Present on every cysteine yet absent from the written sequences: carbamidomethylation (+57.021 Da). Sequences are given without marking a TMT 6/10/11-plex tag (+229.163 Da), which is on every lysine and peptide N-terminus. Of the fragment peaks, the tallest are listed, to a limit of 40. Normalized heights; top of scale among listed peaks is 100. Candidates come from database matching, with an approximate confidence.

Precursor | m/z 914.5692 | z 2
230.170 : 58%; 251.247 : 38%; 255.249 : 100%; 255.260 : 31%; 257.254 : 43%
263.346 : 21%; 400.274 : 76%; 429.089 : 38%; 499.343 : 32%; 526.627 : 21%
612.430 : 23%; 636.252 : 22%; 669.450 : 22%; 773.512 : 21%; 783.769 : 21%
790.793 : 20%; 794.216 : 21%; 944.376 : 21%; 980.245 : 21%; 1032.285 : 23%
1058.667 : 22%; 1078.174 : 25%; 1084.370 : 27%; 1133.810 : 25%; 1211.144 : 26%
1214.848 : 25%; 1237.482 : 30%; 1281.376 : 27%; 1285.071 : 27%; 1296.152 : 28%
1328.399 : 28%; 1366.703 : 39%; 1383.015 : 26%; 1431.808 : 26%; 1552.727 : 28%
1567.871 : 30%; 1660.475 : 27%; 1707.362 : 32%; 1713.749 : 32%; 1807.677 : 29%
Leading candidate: VAVIGAGPSGLTSIK, fairly confident, 90%
Mods: only the fixed ones
Calculated mass: 1827.1235 Da
Neutral mass: 1827.124 Da
Ions assigned:
230.170 : 58% tag ion; 251.247 : 38% ?; 255.249 : 100% ?; 255.260 : 31% ?; 257.254 : 43% ?
263.346 : 21% ?; 400.274 : 76% b2; 429.089 : 38% ?; 499.343 : 32% b3; 526.627 : 21% ?
612.430 : 23% b4; 636.252 : 22% ?; 669.450 : 22% b5; 773.512 : 21% y5-17; 783.769 : 21% ?
790.793 : 20% ?; 794.216 : 21% ?; 944.376 : 21% ?; 980.245 : 21% ?; 1032.285 : 23% ?
1058.667 : 22% ?; 1078.174 : 25% ?; 1084.370 : 27% ?; 1133.810 : 25% ?; 1211.144 : 26% ?
1214.848 : 25% ?; 1237.482 : 30% ?; 1281.376 : 27% ?; 1285.071 : 27% ?; 1296.152 : 28% ?
1328.399 : 28% ?; 1366.703 : 39% ?; 1383.015 : 26% ?; 1431.808 : 26% ?; 1552.727 : 28% ?
1567.871 : 30% ?; 1660.475 : 27% ?; 1707.362 : 32% ?; 1713.749 : 32% ?; 1807.677 : 29% ?

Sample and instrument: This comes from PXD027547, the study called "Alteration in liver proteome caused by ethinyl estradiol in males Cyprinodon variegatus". This sample is of Cyprinodon variegatus origin. Conditions of this sample: run type: fraction series; material: liver; sex: male; TMT mix: 5 ethinyl estradiol 100 ng/L pools and 5 solvent control (DMSO) pools; time: 7 days exposure. The proteins had been digested by trypsin. The mass spectrometer was LTQ Orbitrap Elite.